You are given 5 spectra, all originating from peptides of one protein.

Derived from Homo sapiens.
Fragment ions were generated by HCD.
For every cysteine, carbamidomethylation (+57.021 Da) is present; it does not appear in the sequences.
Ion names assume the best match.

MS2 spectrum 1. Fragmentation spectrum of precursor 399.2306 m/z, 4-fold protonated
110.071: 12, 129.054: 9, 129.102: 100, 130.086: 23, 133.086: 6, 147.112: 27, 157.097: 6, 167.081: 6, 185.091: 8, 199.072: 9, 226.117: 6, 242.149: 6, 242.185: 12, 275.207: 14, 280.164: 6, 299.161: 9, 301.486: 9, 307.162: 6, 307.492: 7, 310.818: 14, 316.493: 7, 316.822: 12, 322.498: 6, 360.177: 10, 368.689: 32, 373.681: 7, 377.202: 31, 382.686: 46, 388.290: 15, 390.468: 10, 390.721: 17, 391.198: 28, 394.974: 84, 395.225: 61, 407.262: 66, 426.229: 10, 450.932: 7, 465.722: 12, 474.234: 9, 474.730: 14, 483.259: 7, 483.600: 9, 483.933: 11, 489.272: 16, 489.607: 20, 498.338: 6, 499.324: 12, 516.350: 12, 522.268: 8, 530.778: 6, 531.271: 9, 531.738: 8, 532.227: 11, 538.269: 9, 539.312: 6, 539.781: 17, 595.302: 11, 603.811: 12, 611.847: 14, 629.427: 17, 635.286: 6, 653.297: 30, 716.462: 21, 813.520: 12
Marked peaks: y1 +K at 147.11 | y2 +K at 275.21 | y3 +L at 388.29 | y4 +Q at 516.35 | y5 +L at 629.43 | y6 +S at 716.46 | y7 +P at 813.52 | y7^2 at 407.26 | y11^2 at 611.85 | y12^3 +K at 450.93 | y13^3 +D at 489.27 | b7^2 at 391.20 | b9^3 +PS at 322.50 | b10^2 +L at 539.78 | b11^2 +Q at 603.81 | y1-H2O at 129.10 | y1-NH3 at 130.09 | y4-H2O at 498.34 | y4-NH3 at 499.32 | b2-H2O at 226.12 | b7-NH3^2 at 382.69 | b9-H2O^2 at 474.23 | b9-NH3^2 at 474.73 | b10-H2O^2 at 530.78 | b10-NH3^2 at 531.27 | b11-NH3^2 at 595.30 | precursor-NH3^4 at 394.97 | int. PS-CO at 157.10 | int. PS-H2O at 167.08 | int. PS at 185.09 | int. LQ at 242.15 | int. LK at 242.19 | immonium H at 110.07 | precursor-NH3^4 13C at 395.23 | y13^3 13C at 489.61
Best candidate: KDKGQSHPSLQLKK
ID confidence: 0.99

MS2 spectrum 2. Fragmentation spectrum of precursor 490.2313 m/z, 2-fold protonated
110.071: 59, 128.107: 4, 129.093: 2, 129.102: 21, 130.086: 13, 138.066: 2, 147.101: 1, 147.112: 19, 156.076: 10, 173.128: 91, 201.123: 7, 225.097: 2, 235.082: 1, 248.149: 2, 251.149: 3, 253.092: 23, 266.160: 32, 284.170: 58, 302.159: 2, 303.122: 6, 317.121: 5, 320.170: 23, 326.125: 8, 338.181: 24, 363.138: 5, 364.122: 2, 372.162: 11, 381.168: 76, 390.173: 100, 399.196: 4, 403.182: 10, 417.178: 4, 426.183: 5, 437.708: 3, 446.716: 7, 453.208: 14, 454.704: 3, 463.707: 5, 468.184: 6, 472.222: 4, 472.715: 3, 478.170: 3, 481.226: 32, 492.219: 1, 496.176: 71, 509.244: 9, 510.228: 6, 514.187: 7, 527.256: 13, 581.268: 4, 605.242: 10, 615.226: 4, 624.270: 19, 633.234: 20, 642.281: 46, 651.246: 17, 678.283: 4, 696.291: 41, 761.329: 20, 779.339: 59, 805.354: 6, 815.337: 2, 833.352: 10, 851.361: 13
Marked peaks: y1 +K at 147.11 | y2 +H at 284.17 | y3 +D at 399.20 | y4 +Q at 527.26 | y5 +D at 642.28 | y6 +H at 779.34 | y6^2 at 390.17 | y7^2 +I at 446.72 | b2 +SI at 201.12 | b3 +H at 338.18 | b4 +D at 453.21 | b5 +Q at 581.27 | b6 +D at 696.29 | b7 +H at 833.35 | b7^2 at 417.18 | y1-H2O at 129.10 | y1-NH3 at 130.09 | y2-H2O at 266.16 | y4-H2O at 509.24 | y4-NH3 at 510.23 | y5-H2O at 624.27 | y6-H2O at 761.33 | y6-H2O^2 at 381.17 | y7-H2O^2 at 437.71 | b3-H2O at 320.17 | b6-H2O at 678.28 | b7-H2O at 815.34 | a2 at 173.13 | a7 at 805.35 | precursor-H2O^2 at 481.23 | int. HD-CO at 225.10 | int. IH at 251.15 | int. HD at 253.09 | int. HDQD at 496.18 | immonium H at 110.07
Best candidate: SIHDQDHK
ID confidence: 0.99

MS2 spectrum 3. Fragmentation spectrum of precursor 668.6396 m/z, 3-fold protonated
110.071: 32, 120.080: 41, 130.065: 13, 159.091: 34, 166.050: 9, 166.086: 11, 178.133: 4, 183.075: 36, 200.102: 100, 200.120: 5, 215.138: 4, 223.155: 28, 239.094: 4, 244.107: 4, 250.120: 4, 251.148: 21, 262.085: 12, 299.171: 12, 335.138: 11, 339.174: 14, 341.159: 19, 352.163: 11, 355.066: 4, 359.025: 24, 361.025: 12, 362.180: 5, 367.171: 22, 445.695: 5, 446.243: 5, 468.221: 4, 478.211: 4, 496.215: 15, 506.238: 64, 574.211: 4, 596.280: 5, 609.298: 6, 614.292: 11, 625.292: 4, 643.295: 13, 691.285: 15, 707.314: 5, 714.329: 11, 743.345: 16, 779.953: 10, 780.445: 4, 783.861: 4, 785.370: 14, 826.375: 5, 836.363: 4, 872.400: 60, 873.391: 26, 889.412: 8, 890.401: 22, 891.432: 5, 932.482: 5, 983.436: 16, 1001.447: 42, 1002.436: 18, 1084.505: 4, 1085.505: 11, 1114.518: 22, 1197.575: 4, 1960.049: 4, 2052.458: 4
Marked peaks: y1 +F at 166.09 | y2 +W at 352.16 | y4 +PG at 506.24 | y5 +H at 643.30 | y6 +A at 714.33 | y7 +A at 785.37 | y8 +S at 872.40 | y9 +E at 1001.45 | y10 +L at 1114.52 | b2 +AQ at 200.10 | b3 +V at 299.17 | b7 at 743.35 | y9-H2O at 983.44 | b2-NH3 at 183.08 | b8-CH4SO at 826.38 | int. GW at 244.11 | int. NM[Oxidation] at 262.09 | int. PGW at 341.16 | int. SAAH at 367.17 | immonium H at 110.07 | immonium F at 120.08 | immonium W at 159.09
Best candidate: AQVGSWNM[Oxidation]LESAAHPGWF
ID confidence: 0.99

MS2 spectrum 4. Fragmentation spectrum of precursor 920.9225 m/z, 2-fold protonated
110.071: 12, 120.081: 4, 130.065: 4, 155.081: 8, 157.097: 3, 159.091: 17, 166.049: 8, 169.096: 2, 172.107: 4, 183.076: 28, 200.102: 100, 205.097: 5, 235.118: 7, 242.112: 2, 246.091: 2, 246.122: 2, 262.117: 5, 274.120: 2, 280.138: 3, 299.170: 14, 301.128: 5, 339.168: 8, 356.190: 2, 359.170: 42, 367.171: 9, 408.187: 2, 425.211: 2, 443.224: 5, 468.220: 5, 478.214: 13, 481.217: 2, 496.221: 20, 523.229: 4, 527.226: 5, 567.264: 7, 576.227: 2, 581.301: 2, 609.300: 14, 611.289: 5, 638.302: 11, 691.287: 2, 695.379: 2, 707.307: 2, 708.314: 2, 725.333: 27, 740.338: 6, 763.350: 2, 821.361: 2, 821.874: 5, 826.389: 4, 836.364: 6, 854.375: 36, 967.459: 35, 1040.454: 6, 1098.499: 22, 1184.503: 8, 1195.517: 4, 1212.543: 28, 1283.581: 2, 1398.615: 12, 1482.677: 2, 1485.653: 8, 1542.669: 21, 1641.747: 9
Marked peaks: y1 +W at 205.10 | y2 +G at 262.12 | y3 +P at 359.17 | y5 +AH at 567.26 | y6 +A at 638.30 | y7 +S at 725.33 | y8 +E at 854.38 | y9 +L at 967.46 | y10 +M at 1098.50 | y11 +N at 1212.54 | y12 +W at 1398.62 | y13 +S at 1485.65 | y14 +G at 1542.67 | y15 +V at 1641.75 | b2 +AQ at 200.10 | b3 +V at 299.17 | b4 +G at 356.19 | b5 +S at 443.22 | b14 at 1482.68 | y4-H2O at 478.21 | y8-H2O at 836.36 | y11-NH3 at 1195.52 | b2-NH3 at 183.08 | b4-NH3 at 339.17 | b5-H2O at 425.21 | b6-H2O at 611.29 | a2 at 172.11 | int. PG at 155.08 | int. VG at 157.10 | int. HP at 235.12 | int. NM at 246.09 | int. SW-CO at 246.12 | int. SW at 274.12 | int. AAH at 280.14 | int. WN at 301.13 | int. SAAH at 367.17 | immonium H at 110.07 | immonium W at 159.09
Best candidate: AQVGSWNMLESAAHPGW
ID confidence: 0.99

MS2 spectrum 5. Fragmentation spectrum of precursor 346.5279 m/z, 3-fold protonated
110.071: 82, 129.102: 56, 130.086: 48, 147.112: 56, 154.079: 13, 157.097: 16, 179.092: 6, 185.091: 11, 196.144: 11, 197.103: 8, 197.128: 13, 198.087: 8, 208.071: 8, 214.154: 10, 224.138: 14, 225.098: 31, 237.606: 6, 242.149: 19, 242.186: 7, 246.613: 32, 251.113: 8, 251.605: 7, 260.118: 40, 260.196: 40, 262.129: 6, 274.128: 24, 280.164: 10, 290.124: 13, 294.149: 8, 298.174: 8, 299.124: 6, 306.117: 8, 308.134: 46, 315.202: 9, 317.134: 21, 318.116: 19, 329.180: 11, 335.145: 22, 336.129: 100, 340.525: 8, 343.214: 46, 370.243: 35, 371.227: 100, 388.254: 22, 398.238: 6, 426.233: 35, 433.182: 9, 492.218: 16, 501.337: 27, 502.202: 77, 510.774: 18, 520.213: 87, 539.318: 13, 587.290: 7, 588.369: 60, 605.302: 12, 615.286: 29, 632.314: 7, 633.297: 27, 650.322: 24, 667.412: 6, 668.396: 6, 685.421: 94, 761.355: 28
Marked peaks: y1 +K at 147.11 | y2 +L at 260.20 | y3 +Q at 388.25 | y4 +L at 501.34 | y5 +S at 588.37 | y6 +P at 685.42 | y6^2 at 343.21 | b6 at 650.32 | y1-H2O at 129.10 | y1-NH3 at 130.09 | y2-H2O at 242.19 | y3-H2O at 370.24 | y3-NH3 at 371.23 | y6-H2O at 667.41 | y6-NH3 at 668.40 | b2-H2O at 198.09 | b3-H2O at 335.15 | b3-NH3 at 336.13 | b4-NH3 at 433.18 | b5-NH3 at 520.21 | b5-H2O^2 at 260.12 | b6-H2O at 632.31 | b6-NH3 at 633.30 | b7-NH3 at 761.36 | precursor-H2O^3 at 340.53 | int. PS-CO at 157.10 | int. PS at 185.09 | int. SH-CO at 197.10 | int. LQ-CO at 214.15 | int. SH at 225.10 | int. LQ at 242.15 | int. PSL-H2O at 280.16 | int. PSL at 298.17 | int. SLQ at 329.18 | int. PSLQ at 426.23 | int. PSLQL at 539.32 | immonium H at 110.07
Best candidate: QSHPSLQLK
ID confidence: 0.99

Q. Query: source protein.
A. Interleukin-37 (IL37, Q9NZH6).

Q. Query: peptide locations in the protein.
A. SIHDQDHK (61-68), KDKGQSHPSLQLKK (124-137), QSHPSLQLK (128-136), AQVGSWNMLESAAHPGW (159-175), AQVGSWNMLESAAHPGWF (159-176).

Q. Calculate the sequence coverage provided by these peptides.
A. 18% of the protein: 40 of 218 residues.